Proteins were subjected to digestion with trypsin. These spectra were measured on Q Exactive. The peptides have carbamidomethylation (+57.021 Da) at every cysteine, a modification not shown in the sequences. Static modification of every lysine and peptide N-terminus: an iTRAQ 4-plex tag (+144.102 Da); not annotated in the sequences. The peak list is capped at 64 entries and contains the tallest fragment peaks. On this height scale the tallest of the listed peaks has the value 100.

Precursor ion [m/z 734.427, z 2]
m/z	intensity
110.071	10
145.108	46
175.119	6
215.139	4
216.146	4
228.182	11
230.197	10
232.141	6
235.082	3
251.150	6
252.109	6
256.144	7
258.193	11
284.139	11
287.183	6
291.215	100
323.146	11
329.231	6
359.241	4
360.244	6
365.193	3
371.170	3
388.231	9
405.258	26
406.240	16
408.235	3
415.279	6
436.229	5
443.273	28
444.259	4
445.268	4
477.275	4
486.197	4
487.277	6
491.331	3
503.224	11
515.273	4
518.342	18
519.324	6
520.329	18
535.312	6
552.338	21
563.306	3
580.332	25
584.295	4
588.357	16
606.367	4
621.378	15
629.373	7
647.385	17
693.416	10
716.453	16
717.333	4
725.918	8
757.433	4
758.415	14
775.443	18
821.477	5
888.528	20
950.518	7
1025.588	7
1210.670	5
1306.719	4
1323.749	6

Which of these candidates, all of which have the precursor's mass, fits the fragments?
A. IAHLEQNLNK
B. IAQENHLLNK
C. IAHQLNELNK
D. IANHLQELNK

Answer: D

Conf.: very strong
Explained peaks:
imm(H)	110.071
tag ion	145.108
a1+	230.197
internal-HL	251.150
internal-NH	252.109
b1+	258.193
y1+	291.215
internal-ANH	323.146
b2+	329.231
internal-NHL	365.193
y2+	405.258
a3+	415.279
internal-ANHL	436.229
b3+	443.273
y3+	518.342
a4+	552.338
b4-NH3+	563.306
b4+	580.332
y4-H2O+	629.373
y4+	647.385
b5+	693.416
prec-NH3++	725.918
y5-H2O+	757.433
y5-NH3+	758.415
y5+	775.443
b6+	821.477
y6+	888.528
b7+	950.518
y7+	1025.588
y9+	1210.670